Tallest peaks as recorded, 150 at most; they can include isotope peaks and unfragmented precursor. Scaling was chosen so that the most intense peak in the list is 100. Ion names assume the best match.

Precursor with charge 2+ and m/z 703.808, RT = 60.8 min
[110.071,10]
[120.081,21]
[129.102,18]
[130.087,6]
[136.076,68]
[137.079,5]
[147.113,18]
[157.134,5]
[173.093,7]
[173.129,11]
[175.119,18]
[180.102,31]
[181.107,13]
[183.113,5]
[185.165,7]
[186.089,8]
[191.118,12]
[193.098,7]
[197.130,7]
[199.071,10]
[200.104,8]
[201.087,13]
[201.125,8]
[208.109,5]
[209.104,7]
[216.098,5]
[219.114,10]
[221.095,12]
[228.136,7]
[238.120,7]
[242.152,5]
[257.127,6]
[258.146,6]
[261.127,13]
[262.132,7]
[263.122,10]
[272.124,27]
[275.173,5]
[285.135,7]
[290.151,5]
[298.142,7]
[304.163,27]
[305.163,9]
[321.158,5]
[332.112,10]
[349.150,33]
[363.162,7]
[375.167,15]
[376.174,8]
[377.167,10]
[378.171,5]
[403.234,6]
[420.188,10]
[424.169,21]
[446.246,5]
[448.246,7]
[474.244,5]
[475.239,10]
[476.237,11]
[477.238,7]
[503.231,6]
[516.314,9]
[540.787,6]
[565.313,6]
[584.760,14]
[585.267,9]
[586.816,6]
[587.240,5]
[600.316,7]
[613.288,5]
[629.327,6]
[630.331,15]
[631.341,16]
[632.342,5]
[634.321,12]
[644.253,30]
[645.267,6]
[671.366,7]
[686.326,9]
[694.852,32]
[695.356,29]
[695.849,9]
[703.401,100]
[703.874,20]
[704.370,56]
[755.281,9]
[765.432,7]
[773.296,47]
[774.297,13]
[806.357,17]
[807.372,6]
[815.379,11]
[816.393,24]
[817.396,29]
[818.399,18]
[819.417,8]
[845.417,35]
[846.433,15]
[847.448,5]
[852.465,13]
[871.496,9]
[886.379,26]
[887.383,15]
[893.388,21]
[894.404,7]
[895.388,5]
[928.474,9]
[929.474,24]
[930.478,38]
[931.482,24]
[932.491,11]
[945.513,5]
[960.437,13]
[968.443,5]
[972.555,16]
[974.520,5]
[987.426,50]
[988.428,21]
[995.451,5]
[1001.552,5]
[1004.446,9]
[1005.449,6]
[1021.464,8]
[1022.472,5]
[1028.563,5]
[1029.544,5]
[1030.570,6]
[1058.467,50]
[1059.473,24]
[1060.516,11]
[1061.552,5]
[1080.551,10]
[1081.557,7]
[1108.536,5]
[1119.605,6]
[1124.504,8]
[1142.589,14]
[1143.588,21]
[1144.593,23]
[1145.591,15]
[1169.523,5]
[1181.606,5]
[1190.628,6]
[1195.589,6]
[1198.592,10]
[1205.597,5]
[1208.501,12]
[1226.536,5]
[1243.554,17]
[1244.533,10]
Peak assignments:
147.113 y1
275.173 y2
424.169 y3
644.253 y5
773.296 y6
886.379 y7
987.426 y8
1058.467 y9
1243.554 y11
221.095 b2
349.150 b3
420.188 b4
634.321 b6
129.102 y1-H2O
130.087 y1-NH3
258.146 y2-NH3
755.281 y6-H2O
584.760 y10-H2O++
193.098 a2
321.158 a3
136.076 imm. Y
137.079 imm. Y iso1
585.267 y10-H2O++ iso1
774.297 y6 iso1
887.383 y7 iso1
988.428 y8 iso1
1059.473 y9 iso1
Proposed sequence: YGQATIEGYC[Methylthio]QK, probability 0.99
PTMs: methylthio (MMTS) blocking on C10
Bond coverage: 10 of 11
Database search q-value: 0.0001
Source protein: Phosphoacetylglucosamine mutase (Pgm3, A6I1U8)
Protein positions: 175-186
Neutral mass: 1405.601 Da

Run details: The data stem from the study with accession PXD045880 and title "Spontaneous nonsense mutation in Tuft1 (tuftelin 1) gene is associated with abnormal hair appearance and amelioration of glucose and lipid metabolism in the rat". Taxon: Rattus norvegicus. Conditions of this sample: strain: BXH6 recombinant inbred; material: liver; genotype: Tuft1 nonsense mutant. Digested with trypsin. The instrument was Orbitrap Exploris 480, and the fragmentation method was HCD.